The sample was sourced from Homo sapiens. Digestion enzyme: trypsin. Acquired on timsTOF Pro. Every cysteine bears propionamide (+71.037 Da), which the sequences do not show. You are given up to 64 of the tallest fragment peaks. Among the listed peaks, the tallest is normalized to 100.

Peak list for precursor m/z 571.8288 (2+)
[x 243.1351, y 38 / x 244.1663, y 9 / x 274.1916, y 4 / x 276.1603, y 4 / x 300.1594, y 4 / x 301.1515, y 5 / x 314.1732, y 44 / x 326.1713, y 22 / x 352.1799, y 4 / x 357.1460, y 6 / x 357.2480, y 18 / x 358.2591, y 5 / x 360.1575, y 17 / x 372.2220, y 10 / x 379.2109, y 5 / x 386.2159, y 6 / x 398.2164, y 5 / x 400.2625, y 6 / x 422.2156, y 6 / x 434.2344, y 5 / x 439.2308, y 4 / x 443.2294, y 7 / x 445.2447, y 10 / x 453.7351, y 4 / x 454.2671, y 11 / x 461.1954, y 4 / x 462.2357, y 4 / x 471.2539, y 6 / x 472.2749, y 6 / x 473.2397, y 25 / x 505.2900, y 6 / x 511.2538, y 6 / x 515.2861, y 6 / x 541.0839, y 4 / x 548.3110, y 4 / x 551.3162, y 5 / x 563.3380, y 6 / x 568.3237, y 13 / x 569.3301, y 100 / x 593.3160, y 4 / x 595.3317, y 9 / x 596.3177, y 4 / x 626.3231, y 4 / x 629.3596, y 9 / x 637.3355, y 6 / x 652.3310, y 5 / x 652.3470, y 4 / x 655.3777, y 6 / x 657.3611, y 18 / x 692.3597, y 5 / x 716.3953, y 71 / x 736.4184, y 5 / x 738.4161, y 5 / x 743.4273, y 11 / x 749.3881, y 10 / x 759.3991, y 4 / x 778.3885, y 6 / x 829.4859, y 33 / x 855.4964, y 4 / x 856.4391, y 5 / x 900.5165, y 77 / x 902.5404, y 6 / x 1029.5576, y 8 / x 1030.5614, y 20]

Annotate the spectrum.
243.1351 b2 | 244.1663 y2 | 276.1603 y5-H2O++ | 314.1732 b3 | 326.1713 int. PDL | 357.2480 y3 | 360.1575 int. FPD | 454.2671 y4-H2O | 472.2749 y4 | 473.2397 int. LFPD | 515.2861 y9++ | 551.3162 y5-H2O | 569.3301 y5 | 716.3953 y6 | 829.4859 y7 | 900.5165 y8 | 1029.5576 y9

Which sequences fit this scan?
{"LEALFPDLPK": "confident"}

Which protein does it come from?
Exopolyphosphatase PRUNE1 (PRUNE1, Q86TP1), residues 201 to 210.